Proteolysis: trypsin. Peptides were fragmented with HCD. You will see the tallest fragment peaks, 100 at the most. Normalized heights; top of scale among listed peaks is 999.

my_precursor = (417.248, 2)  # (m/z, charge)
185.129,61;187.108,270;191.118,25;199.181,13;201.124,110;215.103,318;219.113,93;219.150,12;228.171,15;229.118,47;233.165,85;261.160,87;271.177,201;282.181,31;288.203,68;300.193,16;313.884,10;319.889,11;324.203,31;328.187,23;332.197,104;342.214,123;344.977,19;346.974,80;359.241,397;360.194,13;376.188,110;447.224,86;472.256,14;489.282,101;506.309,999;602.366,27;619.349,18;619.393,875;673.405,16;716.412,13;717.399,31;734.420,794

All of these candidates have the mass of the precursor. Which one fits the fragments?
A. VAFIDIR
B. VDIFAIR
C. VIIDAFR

It is B, VDIFAIR. Count of matched b and y ions: 3 for A, 7 for B and 1 for C.

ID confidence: 99%
Fragment ions:
m/z 185.129: internal-AI
m/z 187.108: a2
m/z 191.118: internal-FA-CO
m/z 201.124: internal-DI-CO
m/z 215.103: b2
m/z 219.113: internal-FA
m/z 229.118: internal-DI
m/z 233.165: internal-IF-CO
m/z 261.160: internal-IF
m/z 271.177: y2-NH3
m/z 288.203: y2
m/z 300.193: a3
m/z 328.187: b3
m/z 332.197: internal-IFA
m/z 342.214: y3-NH3
m/z 359.241: y3
m/z 376.188: internal-DIF
m/z 447.224: internal-DIFA
m/z 489.282: y4-NH3
m/z 506.309: y4
m/z 602.366: y5-NH3
m/z 619.393: y5
m/z 716.412: y6-H2O
m/z 717.399: y6-NH3
m/z 734.420: y6